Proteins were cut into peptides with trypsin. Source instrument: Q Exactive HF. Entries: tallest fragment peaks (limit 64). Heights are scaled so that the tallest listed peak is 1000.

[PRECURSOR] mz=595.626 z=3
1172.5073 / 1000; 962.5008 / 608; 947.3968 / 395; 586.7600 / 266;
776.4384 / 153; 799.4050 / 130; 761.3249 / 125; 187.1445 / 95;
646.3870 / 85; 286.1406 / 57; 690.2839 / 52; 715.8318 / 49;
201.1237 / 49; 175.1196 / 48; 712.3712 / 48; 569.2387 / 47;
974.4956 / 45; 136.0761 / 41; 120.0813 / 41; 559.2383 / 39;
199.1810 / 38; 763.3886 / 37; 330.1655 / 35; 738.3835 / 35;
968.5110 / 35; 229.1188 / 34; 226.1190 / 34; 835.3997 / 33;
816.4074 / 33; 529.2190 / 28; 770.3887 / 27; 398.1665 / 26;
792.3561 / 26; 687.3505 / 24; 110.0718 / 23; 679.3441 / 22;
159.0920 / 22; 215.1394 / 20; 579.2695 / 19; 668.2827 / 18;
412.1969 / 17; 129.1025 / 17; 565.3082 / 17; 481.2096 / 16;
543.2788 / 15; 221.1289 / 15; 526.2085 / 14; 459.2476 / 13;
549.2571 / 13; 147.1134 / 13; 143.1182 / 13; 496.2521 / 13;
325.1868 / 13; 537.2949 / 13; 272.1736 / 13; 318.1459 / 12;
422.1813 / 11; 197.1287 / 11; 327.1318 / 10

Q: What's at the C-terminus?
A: Arginine, written R.

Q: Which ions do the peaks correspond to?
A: y1 +R (175.1196), y3 +SC(+57.02) (422.1813), y4 +H (559.2383), y5 +M (690.2839), y6 +A (761.3249), y7 +W (947.3968), y9 +PQ (1172.5073), y9++ (586.7600), b2 +TI (215.1394), b3 +D (330.1655), y8-H2O++ (529.2190), b2-H2O (197.1287), a2 (187.1445), ID-CO internal (201.1237), PQ internal (226.1190), ID internal (229.1188), DIG internal (286.1406), PQW internal (412.1969), imm. H (110.0718), imm. W (159.0920)

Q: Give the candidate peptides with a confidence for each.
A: TIDIGIPQWAMHSC(+57.02)R - near certain